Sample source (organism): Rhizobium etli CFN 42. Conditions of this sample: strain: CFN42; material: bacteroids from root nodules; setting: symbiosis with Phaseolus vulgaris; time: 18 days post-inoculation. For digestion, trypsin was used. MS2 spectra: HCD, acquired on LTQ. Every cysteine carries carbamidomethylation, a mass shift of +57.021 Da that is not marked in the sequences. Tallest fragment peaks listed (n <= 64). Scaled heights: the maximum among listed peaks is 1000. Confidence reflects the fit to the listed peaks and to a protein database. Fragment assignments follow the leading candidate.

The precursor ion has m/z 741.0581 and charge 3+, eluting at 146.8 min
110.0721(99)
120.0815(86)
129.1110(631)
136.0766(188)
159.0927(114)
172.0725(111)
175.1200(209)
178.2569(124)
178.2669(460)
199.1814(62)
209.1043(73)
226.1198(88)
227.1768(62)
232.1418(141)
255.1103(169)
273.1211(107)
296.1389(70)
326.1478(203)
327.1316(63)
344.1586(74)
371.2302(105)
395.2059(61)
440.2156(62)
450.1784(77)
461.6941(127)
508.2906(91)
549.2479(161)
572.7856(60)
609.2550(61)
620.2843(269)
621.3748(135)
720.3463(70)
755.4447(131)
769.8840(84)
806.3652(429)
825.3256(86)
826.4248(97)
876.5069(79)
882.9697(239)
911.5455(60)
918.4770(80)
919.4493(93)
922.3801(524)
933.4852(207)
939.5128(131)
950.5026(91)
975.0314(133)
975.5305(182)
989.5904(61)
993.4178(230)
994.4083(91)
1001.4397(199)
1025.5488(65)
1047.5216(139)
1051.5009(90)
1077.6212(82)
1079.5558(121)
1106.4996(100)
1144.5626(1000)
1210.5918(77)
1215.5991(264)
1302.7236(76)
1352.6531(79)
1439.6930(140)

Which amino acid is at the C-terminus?
Arginine, symbol R.

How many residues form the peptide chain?
21 amino acid residues.

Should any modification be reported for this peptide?
No modifications to list.

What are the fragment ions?
y1 +R = 175.1200; y3 +CD = 450.1784; y4 +V = 549.2479; y5 +A = 620.2843; y6 +W = 806.3652; y7 +I = 919.4493; y10 +PGA = 1144.5626; y10(2+) = 572.7856; y11 +A = 1215.5991; y12 +H = 1352.6531; y13 +S = 1439.6930; y13(2+) = 720.3463; y14(2+) +V = 769.8840; y15(2+) +L = 826.4248; y16(2+) +I = 882.9697; y17(2+) +I = 939.5128; y18(2+) +A = 975.0314; y19(2+) +T = 1025.5488; b2 +NG = 172.0725; b3 +T = 273.1211; b4 +A = 344.1586; b14 = 1302.7236; b3-H2O = 255.1103; b4-H2O = 326.1478; b4-NH3 = 327.1316; b5-NH3 = 440.2156; internal II-CO = 199.1814; internal HA = 209.1043; internal APG = 226.1198; internal II = 227.1768; internal SHA = 296.1389; internal VSHA = 395.2059; Imm-H = 110.0721; Imm-W = 159.0927; y18(2+)+i = 975.5305

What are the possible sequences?
NGTAIILVSHAPGAIWAVCDR
Conf.: confident, 99%
Not ruled out: none
Further peaks fit a co-eluting peptide: AAVMQADAGADIIAPSEMMDGR [z=3] - y2 = 232.1418; y5 = 609.2550; y7 = 825.3256; y8 = 922.3801; y9 = 993.4178; b11 = 1001.4397; y10 = 1106.4996